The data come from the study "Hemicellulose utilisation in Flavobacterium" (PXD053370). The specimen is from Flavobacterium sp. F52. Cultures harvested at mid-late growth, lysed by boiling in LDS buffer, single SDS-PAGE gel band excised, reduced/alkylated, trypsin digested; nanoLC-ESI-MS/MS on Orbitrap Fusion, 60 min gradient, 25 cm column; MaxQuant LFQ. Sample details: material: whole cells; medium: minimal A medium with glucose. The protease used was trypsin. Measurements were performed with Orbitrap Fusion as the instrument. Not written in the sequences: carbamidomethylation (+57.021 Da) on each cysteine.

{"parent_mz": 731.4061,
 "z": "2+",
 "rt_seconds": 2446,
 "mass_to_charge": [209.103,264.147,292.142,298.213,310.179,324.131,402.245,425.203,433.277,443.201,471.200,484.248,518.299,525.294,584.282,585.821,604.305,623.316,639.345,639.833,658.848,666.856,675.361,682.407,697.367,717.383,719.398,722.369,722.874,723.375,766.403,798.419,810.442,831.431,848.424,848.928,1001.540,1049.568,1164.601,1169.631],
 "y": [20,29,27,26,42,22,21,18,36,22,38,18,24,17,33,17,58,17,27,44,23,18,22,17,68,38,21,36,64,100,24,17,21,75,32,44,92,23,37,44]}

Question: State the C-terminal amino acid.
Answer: K, lysine.

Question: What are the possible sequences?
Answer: HADFLILVKDYK (prob. 99%)

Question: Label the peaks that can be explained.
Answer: {"209.103": "b2", "310.179": "y2", "324.131": "b3", "425.203": "y3", "443.201": "a4", "471.200": "b4", "584.282": "b5", "697.367": "b6", "810.442": "b7"}